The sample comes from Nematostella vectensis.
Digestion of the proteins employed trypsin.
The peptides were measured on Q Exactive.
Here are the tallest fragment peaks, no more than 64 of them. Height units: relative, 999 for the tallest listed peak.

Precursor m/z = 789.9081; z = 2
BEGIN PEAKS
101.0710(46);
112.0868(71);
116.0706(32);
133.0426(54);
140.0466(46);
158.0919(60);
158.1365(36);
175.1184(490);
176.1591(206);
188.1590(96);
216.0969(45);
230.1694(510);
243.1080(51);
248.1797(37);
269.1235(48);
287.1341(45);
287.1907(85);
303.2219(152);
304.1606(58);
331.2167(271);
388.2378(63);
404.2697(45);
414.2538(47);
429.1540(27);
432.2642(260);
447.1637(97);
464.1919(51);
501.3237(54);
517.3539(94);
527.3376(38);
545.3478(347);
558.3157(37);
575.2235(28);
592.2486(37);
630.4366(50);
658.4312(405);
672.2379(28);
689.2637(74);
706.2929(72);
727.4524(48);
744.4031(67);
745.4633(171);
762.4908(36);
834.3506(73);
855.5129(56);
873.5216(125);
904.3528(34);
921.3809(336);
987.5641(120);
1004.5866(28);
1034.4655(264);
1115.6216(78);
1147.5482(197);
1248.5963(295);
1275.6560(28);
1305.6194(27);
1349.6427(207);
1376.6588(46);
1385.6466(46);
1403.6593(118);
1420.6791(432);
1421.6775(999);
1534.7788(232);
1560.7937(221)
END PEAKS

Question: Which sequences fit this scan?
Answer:
1. (+229.16)-TTLLSQNQC(+57.02)ER (99%)

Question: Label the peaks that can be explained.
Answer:
| m/z | ion |
|---|---|
| 101.0710 | Q immonium |
| 112.0868 | R-NH3 immonium |
| 133.0426 | C(cam) immonium |
| 158.0919 | y1-NH3 |
| 175.1184 | y1 |
| 216.0969 | int(SQ) |
| 230.1694 | tag ion |
| 243.1080 | int(QN) |
| 287.1341 | y2-NH3 |
| 303.2219 | a1 |
| 304.1606 | y2 |
| 331.2167 | b1 |
| 404.2697 | a2 |
| 414.2538 | b2-H2O |
| 432.2642 | b2 |
| 447.1637 | y3-NH3 |
| 464.1919 | y3 |
| 517.3539 | a3 |
| 527.3376 | b3-H2O |
| 545.3478 | b3 |
| 575.2235 | y4-NH3 |
| 592.2486 | y4 |
| 630.4366 | a4 |
| 658.4312 | b4 |
| 689.2637 | y5-NH3 |
| 706.2929 | y5 |
| 727.4524 | b5-H2O |
| 745.4633 | b5 |
| 834.3506 | y6 |
| 855.5129 | b6-H2O |
| 873.5216 | b6 |
| 904.3528 | y7-NH3 |
| 921.3809 | y7 |
| 987.5641 | b7 |
| 1034.4655 | y8 |
| 1115.6216 | b8 |
| 1147.5482 | y9 |
| 1248.5963 | y10 |
| 1275.6560 | b9 |

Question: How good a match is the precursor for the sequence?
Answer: m/z (calc) = 789.9090; error = -1.1 ppm.

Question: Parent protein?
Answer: Uncharacterized protein (NEMVEDRAFT_v1g203270, A7RWN6), residues 377 to 387.

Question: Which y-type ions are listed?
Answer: y1, y2, y3, y4, y5, y6, y7, y8, y9 and y10.

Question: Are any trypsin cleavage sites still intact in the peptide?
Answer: Zero.